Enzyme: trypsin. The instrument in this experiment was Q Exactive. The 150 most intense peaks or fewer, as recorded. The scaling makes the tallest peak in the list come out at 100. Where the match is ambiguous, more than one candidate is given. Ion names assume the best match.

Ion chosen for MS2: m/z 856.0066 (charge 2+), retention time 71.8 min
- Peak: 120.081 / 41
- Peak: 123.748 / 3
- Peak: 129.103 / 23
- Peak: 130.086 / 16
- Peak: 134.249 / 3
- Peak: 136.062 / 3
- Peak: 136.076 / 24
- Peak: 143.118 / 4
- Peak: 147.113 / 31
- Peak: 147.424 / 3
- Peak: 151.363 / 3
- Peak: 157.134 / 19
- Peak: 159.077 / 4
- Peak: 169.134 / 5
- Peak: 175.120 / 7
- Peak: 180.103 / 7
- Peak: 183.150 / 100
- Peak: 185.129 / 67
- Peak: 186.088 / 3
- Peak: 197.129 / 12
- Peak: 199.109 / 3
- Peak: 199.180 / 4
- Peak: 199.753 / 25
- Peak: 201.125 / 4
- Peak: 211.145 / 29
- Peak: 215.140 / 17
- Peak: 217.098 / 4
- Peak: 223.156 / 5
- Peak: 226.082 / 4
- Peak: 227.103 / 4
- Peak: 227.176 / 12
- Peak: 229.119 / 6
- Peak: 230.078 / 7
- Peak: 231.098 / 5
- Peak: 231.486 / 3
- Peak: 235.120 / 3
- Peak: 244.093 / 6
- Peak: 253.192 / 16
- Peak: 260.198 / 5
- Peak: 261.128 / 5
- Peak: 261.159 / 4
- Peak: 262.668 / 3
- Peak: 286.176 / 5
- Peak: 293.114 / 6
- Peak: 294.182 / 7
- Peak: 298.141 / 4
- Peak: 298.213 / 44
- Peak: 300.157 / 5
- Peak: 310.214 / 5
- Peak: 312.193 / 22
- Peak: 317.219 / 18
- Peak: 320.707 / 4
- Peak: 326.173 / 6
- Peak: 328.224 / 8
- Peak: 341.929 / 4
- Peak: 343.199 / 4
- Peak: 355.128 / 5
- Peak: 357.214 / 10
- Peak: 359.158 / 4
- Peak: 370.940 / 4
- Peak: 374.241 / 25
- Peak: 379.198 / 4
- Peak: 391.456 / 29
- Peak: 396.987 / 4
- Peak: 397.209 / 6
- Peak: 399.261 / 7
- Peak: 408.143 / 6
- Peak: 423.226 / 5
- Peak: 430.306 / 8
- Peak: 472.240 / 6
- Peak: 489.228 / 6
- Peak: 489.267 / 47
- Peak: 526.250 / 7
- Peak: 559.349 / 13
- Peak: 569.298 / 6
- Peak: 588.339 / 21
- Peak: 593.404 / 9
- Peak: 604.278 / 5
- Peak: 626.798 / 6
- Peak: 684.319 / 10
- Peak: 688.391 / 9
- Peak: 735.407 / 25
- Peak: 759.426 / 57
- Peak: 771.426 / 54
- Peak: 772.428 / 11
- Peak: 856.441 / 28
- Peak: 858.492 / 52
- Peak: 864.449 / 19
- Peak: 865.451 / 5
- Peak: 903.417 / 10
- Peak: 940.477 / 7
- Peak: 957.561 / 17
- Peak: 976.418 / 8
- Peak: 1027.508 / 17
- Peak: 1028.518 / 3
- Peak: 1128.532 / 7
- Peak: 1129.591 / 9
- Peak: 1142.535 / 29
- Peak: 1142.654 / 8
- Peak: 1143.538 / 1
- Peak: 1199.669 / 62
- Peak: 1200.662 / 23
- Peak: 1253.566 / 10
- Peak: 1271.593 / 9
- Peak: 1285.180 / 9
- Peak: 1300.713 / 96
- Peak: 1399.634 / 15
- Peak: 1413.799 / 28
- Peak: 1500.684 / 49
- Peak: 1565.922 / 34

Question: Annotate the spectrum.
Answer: 129.103 = y_1-H2O; 130.086 = y_1-NH3; 147.113 = y_1; 157.134 = a_2; 185.129 = b_2; 260.198 = y_2; 298.213 = b_3; 300.157 = int. VAE; 310.214 = int. ILT-H2O; 317.219 = y_3; 328.224 = int. ILT; 399.261 = int. AILT; 430.306 = y_4; 559.349 = y_5; 688.391 = y_6; 759.426 = y_7; 858.492 = y_8; 957.561 = y_9; 1142.654 = y_11; 1199.669 = y_12; 1200.662 = y_12 M+1; 1300.713 = y_13; 1413.799 = y_14

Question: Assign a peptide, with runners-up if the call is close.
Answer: IAILTGGQVVAEELGIK
Match confidence: very strong
Other candidates: n/a

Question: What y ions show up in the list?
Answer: y1, y2, y3, y4, y5, y6, y7, y8, y9, y11, y12, y13 and y14.

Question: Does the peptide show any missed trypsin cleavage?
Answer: None.

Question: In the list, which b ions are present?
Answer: b2 and b3.

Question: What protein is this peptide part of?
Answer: Chaperonin GroEL (groL, A0A0B7GQ81, Treponema phagedenis), residues 291 to 307.